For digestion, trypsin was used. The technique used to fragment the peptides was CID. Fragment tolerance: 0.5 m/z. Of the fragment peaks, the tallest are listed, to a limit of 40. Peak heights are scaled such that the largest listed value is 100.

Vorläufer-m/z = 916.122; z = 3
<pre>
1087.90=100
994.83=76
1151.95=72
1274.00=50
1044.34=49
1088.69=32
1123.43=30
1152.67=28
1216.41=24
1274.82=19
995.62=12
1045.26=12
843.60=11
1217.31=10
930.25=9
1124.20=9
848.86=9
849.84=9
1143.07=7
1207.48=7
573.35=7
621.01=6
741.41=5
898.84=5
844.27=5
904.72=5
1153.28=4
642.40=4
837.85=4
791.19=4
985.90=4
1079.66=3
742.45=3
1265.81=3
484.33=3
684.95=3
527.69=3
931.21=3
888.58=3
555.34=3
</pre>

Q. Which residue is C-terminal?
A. K, that is, lysine.

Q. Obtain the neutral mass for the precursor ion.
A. M = (m/z − 1.00728) × 3 = 2745.344 Da.

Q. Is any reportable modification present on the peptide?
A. No, there is none to report.

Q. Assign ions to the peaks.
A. y12^2+ at 621.01; y13^2+ +Q at 684.95; y15^2+ +VI at 791.19; y16^2+ +D at 848.86; y17^2+ +Y at 930.25; y18^2+ +E at 994.83; y19^2+ +V at 1044.34; y21^2+ +AS at 1123.43; y22^2+ +G at 1151.95; y23^2+ +E at 1216.41; y24^2+ +D at 1274.00; b9 at 888.58; y24-18^3+ at 843.60; b5-18 at 484.33; b7-18 at 642.40; b16-18^2+ at 837.85; y20^2+ or b21^2+ at 1087.90

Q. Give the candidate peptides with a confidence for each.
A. SLDEGASVEYDVIQGEKGPQAVNVNK (0.99)

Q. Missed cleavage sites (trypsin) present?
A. Number missed: 1, directly after K17.

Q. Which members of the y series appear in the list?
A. y12, y13, y15, y16, y17, y18, y19, y21, y22, y23 and y24.